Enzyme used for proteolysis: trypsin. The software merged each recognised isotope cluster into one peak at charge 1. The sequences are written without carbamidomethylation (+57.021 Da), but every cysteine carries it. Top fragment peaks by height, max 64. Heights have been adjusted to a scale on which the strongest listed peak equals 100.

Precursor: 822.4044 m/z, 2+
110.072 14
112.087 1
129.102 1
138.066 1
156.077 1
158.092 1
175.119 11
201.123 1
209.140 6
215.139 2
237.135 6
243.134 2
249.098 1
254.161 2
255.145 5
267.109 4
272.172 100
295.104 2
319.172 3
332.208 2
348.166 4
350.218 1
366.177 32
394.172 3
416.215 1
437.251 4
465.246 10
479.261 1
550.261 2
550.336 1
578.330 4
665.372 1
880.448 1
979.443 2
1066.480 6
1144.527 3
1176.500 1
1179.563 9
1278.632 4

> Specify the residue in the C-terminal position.
Arginine, R.

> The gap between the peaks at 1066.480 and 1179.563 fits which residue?
A residue mass of 113.084, that of leucine or isoleucine (L/I), matches the observed gap of 113.083.

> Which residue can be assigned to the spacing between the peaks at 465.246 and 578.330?
The peaks are 113.084 apart, matching leucine or isoleucine (L/I) with residue mass 113.084.

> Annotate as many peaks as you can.
y1 +R: 175.119
y2 +P: 272.172
y4 +YD: 550.261
y8: 979.443
y9 +S: 1066.480
y10 +L: 1179.563
y11 +V: 1278.632
b3 +VEH: 366.177
b4 +V: 465.246
b5 +L: 578.330
b8 +SSQ: 880.448
y1-NH3: 158.092
y2-H2O: 254.161
y2-NH3: 255.145
b3-H2O: 348.166
a2: 201.123
a4: 437.251
a5: 550.336
HV-CO internal: 209.140
HV internal: 237.135
EH-H2O internal: 249.098
EH internal: 267.109
HVL internal: 350.218
LSSQ internal: 416.215
EHVL internal: 479.261
Imm-H: 110.072
Imm-R-NH3: 112.087

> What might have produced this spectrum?
  VEHVLSSQVDYDPR: 0.99

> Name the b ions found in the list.
b3, b4, b5 and b8.